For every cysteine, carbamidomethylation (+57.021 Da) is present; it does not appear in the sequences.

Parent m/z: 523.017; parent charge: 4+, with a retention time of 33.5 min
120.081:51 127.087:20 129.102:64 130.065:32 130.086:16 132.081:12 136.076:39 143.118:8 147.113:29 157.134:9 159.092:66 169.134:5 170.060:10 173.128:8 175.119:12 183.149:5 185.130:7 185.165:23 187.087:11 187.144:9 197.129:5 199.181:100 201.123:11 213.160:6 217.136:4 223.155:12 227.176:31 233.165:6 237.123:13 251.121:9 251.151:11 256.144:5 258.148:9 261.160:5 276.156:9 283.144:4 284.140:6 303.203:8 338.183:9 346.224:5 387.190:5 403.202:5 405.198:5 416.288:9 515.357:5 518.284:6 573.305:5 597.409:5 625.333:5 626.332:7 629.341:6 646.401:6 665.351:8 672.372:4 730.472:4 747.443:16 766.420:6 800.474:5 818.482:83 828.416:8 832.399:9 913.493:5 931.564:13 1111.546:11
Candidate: VWTYKDGKPWYFLEEK 90%
Calculated mass: 2088.0357 Da; Observed mass: 2088.039 Da; Stretches of unproven order: V1-K8, P9-W10
Assigned peaks: 120.081 [imm(F)], 129.102 [y1-H2O], 130.086 [y1-NH3], 136.076 [imm(Y)], 147.113 [y1], 159.092 [imm(W)], 258.148 [y2-H2O], 276.156 [y2], 387.190 [y3-H2O], 405.198 [y3], 518.284 [y4], 665.351 [y5], 828.416 [y6], 832.399 [b7-H2O], 1111.546 [y8]

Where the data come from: Digestion: trypsin. These are HCD spectra acquired on Q Exactive HF.